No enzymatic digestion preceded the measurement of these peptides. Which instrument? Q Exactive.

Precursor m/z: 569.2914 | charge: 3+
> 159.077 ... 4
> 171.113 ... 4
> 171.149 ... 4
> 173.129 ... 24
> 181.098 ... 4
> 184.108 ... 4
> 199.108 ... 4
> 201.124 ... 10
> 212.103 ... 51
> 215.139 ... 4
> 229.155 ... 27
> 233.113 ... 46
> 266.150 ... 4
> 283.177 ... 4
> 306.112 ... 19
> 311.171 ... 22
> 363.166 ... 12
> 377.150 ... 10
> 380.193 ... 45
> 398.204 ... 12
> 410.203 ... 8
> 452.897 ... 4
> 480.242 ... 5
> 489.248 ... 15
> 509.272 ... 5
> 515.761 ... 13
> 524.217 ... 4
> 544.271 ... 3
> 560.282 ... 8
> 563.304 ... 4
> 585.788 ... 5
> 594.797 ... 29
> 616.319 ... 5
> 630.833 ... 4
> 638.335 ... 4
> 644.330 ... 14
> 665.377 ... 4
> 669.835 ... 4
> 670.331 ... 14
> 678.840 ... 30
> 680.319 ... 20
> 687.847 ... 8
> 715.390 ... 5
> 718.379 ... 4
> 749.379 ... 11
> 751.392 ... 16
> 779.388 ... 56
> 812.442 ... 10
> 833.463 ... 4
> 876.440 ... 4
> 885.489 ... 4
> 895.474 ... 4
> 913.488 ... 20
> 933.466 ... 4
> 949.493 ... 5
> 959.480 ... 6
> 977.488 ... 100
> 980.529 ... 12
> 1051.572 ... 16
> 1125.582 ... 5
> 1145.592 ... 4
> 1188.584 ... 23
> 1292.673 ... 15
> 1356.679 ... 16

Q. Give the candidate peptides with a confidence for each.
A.
  TGM[Oxidation]AFRVPTPNVSVVD [0.99]

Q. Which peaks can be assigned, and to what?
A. 159.077 is b(2), 171.113 is PT-28 internal, 181.098 is PT-18 internal, 184.108 is PN-28 internal, 199.108 is PT internal, 212.103 is PN internal, 233.113 is y(2), 306.112 is b(3), 311.171 is PNV internal, 377.150 is b(4), 398.204 is PNVS internal, 410.203 is PTPN internal, 480.242 is b(9)-18(2+), 489.248 is b(9)(2+), 509.272 is PTPNV internal, 524.217 is b(5), 585.788 is b(11)-18(2+), 594.797 is b(11)(2+), 616.319 is b(6)-64, 644.330 is b(12)(2+), 678.840 is b(13)-18(2+), 680.319 is b(6), 687.847 is b(13)(2+), 715.390 is b(7)-64, 751.392 is a(7), 779.388 is b(7), 812.442 is b(8)-64, 876.440 is b(8), 913.488 is b(9)-64, 949.493 is a(9), 959.480 is b(9)-18, 977.488 is b(9), 1188.584 is b(11), 1356.679 is b(13)-18

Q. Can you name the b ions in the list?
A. b2, b3, b4, b5, b6, b7, b8, b9, b11, b12 and b13.

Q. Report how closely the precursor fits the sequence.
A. We calculate m/z 569.2908, so the error is +1.1 ppm.

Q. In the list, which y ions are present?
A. y2.

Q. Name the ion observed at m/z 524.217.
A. That peak, m/z 524.217, is b(5): the first 5 residues (TGMAF), charge 1+.